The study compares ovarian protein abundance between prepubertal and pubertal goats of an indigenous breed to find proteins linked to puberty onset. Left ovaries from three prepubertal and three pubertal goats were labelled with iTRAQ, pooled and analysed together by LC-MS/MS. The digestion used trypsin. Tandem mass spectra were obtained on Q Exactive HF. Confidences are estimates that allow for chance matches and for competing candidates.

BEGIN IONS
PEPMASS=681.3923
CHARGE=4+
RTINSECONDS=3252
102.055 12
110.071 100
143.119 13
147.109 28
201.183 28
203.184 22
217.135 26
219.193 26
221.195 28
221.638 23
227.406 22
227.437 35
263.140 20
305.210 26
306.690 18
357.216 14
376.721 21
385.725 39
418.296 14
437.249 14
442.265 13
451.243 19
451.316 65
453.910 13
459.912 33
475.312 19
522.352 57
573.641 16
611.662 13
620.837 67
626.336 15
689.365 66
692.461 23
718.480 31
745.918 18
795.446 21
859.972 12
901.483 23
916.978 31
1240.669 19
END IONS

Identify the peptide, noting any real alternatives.
[iTRAQ8plex]-IGHTGMPIEHIVENVVAVAK[iTRAQ8plex], 99%

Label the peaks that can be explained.
mz,ion
102.055,immonium E
110.071,immonium H
305.210,tag ion
306.690,b3++
357.216,b4++
376.721,b5-H2O++
385.725,b5++
418.296,b1+
451.243,b6++
451.316,y1+
459.912,b10+++
475.312,b2+
522.352,y2+
573.641,b13+++
611.662,b14+++
620.837,b9++
689.365,b10++
692.461,y4+
745.918,b11++
795.446,b12++
859.972,b13++
901.483,b6+
916.978,b14++
1240.669,b9+

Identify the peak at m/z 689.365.
That peak, m/z 689.365, is b10++: the first 10 residues (IGHTGMPIEH), charge 2+.

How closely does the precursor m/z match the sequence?
Calc. m/z 681.3938, error -2.2 ppm.